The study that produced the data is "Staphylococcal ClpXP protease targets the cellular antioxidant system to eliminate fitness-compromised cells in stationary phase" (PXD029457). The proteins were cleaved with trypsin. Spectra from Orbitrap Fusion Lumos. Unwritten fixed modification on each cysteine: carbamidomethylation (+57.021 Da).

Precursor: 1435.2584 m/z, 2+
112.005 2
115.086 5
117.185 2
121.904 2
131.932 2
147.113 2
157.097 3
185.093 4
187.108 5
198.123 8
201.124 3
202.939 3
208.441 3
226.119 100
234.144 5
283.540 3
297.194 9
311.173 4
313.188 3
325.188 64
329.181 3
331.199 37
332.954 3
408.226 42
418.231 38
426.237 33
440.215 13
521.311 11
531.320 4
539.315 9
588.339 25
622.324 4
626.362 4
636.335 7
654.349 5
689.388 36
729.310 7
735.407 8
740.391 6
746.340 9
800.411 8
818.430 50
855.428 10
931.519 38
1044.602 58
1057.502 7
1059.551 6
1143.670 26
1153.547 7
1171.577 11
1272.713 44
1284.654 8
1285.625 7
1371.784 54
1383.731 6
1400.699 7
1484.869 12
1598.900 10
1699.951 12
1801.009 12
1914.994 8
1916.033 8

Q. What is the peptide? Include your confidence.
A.
  DVPQVTLSNDTTNIVEVLIETGISPSK [99%]

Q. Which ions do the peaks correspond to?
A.
- y1 +K, 147.113
- y2 +S, 234.144
- y3 +P, 331.199
- y4 +S, 418.231
- y5 +I, 531.320
- y6 +G, 588.339
- y7 +T, 689.388
- y8 +E, 818.430
- y9 +I, 931.519
- y10 +L, 1044.602
- y11 +V, 1143.670
- y12 +E, 1272.713
- y13 +V, 1371.784
- y14 +I, 1484.869
- y15 +N, 1598.900
- y16 +T, 1699.951
- y17 +T, 1801.009
- y18 +D, 1916.033
- b4, 440.215
- y3-H2O, 313.188
- b6-H2O, 622.324
- b7-H2O, 735.407
- b11-NH3, 1153.547
- a2, 187.108
- int(SP-CO), 157.097
- int(SP), 185.093
- int(VT), 201.124
- int(PQ), 226.119
- int(VPQ), 325.188
- int(PQVT), 426.237

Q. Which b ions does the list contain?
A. b4.

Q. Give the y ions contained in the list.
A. y1, y2, y3, y4, y5, y6, y7, y8, y9, y10, y11, y12, y13, y14, y15, y16, y17 and y18.

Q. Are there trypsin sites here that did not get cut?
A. No missed sites.

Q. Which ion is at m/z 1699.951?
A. m/z 1699.951 represents y16, namely the last 16 residues (TNIVEVLIETGISPSK), charge 1+.